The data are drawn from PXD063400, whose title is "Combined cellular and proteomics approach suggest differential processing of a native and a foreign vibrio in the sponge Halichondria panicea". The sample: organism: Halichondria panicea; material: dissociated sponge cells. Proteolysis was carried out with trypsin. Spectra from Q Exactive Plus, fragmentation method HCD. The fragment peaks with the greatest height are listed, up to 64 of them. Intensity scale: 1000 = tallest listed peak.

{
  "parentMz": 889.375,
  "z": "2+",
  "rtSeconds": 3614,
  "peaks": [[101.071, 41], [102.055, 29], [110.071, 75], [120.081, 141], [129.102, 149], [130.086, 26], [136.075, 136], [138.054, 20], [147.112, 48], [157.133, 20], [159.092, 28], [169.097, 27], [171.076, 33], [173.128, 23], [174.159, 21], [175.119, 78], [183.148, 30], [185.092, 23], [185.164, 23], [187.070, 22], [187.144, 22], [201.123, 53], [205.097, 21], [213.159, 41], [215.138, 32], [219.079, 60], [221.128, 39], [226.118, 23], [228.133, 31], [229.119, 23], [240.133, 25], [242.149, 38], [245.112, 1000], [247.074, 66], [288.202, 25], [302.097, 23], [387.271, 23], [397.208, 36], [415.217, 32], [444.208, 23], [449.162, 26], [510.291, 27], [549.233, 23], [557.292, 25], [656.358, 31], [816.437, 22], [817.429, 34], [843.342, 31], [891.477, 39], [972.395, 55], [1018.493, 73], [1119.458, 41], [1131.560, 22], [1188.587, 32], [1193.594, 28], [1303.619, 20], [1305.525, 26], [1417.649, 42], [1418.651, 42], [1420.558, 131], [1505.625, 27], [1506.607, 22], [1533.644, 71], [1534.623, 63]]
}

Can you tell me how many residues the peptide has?
Residue count: 15.

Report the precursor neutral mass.
1776.735 Da = 2 × (m/z − 1.00728).

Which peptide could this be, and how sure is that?
1. KDDGTYYEFGEDIPE: 99%

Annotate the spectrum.
245.112 y2+; 1534.623 y13+; 843.342 b7+; 972.395 b8+; 1119.458 b9+; 1305.525 b11+; 1420.558 b12+; 1533.644 b13+; 226.118 b2-H2O+; 187.070 internal GE; 201.123 internal DI-CO; 205.097 internal FG; 229.119 internal DI; 302.097 internal GED; 102.055 Imm-E; 120.081 Imm-F; 136.075 Imm-Y

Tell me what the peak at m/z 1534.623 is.
The ion at m/z 1534.623 is y13+, corresponding to the last 13 residues (DGTYYEFGEDIPE), charge 1+.